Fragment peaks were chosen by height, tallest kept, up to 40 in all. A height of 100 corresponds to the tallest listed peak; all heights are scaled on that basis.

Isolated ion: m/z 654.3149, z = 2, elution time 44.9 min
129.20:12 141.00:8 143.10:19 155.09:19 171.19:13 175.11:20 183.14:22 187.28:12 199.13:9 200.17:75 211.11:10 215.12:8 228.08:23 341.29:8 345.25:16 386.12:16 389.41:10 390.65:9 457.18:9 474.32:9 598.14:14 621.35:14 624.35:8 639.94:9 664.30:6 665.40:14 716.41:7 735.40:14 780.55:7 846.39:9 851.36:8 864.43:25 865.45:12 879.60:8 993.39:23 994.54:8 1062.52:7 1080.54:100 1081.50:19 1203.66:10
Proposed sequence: NLSEENFEAVR [firm]
Mods: none; Formula: C55H86N16O21; Precursor error: -0.1 ppm; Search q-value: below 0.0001; Protein match: CinA-like protein (cinA, A0QY28); Protein's organism: Mycolicibacterium smegmatis; Observed mass: 1306.615 Da
Interpreted peaks:
* 175.11 = y1
* 200.17 = a2
* 211.11 = b2-NH3
* 228.08 = b2
* 345.25 = y3
* 457.18 = y4-NH3
* 474.32 = y4
* 621.35 = y5
* 735.40 = y6
* 846.39 = y7-H2O
* 864.43 = y7
* 865.45 = y7 iso1
* 993.39 = y8
* 994.54 = y8 iso1
* 1062.52 = y9-H2O
* 1080.54 = y9
* 1081.50 = y9 iso1

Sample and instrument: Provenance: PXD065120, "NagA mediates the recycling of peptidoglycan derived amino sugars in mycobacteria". Derived from Mycolicibacterium smegmatis. Recorded for this sample: material: whole cells; medium: Middlebrook 7H9; time: mid-exponential phase (OD600 0.8); genotype: nagA deletion mutant. Digested with trypsin. Acquired on Orbitrap Fusion. Fragments were measured at unit resolution, so match them within 0.5 m/z.